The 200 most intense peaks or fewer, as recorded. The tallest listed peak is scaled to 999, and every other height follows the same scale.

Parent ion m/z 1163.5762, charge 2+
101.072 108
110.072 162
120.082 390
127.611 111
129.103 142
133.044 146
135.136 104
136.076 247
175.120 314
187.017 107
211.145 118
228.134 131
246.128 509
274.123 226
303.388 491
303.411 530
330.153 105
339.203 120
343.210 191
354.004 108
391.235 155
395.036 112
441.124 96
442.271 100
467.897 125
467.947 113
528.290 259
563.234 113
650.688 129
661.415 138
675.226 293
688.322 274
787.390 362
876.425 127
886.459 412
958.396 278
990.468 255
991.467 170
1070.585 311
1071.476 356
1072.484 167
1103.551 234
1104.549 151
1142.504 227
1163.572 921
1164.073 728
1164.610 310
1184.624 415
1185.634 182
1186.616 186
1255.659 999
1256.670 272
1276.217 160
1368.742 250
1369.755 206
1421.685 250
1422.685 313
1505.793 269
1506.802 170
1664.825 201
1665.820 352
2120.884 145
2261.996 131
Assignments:
Q immonium	101.072
H immonium	110.072
F immonium	120.082
C(cam) immonium	133.044
y(1)	175.120
y(3)	343.210
y(5)	528.290
y(6)	688.322
y(7)	787.390
y(8)	886.459
b(9)	958.396
y(10)	1070.585
b(10)	1071.476
b(10) isotope	1072.484
b(11)	1142.504
prec^2	1163.572
prec^2 isotope	1164.073
y(11)	1184.624
y(11) isotope	1185.634
y(12)	1255.659
y(12) isotope	1256.670
y(13)	1368.742
y(13) isotope	1369.755
y(14)	1505.793
y(14) isotope	1506.802
Potential peptides:
#1 GDFESGVEHLANAIVVC[+57.0215]GQPAR (prob. 0.99)
Chemical formula: C99H156N30O33S | Explained intensity: 53% | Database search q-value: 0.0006 | Protein match: LD34461p (Tom20, Q95RF6)

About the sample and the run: Origin (species): Drosophila melanogaster. Digestion was done with trypsin. Fragmentation method: HCD.